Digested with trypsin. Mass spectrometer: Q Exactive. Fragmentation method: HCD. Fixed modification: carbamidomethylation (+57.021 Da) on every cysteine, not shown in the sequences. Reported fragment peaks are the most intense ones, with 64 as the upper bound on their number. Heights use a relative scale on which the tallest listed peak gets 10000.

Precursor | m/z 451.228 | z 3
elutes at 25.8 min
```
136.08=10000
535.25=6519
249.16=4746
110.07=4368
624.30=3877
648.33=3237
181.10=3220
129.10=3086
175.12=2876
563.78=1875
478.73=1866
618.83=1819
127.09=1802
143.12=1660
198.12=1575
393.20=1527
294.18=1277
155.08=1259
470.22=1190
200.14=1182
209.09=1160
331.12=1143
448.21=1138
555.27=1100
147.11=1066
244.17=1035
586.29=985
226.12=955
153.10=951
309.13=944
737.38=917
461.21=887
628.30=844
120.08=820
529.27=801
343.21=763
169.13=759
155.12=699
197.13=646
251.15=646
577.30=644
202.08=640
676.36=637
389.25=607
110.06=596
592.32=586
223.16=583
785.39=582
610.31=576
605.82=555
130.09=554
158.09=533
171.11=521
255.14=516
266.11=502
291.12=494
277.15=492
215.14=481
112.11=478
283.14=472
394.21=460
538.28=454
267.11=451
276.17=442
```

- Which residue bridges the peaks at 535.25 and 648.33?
  Spacing 113.08 -> leucine or isoleucine (L/I), residue mass 113.08.

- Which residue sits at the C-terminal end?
  R, arginine.

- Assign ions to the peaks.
  175.12 [y1 +R]; 448.21 [y4 +GSE]; 535.25 [y5 +S]; 648.33 [y6 +L]; 785.39 [y7 +H]; 393.20 [y7++]; 478.73 [y9++ +GN]; 563.78 [y11++ +GL]; 155.08 [b1 +(+26)-Q]; 226.12 [b2 +A]; 283.14 [b3 +G]; 158.09 [y1-NH3]; 470.22 [y9-NH3++]; 555.27 [y11-NH3++]; 209.09 [b2-NH3]; 266.11 [b3-NH3]; 127.09 [a1]; 198.12 [a2]; 255.14 [a3]; 309.13 [internal GNH]; 110.07 [Imm-H]

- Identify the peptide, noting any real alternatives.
  (+26)-QAGLGNHLSGSER (highly likely)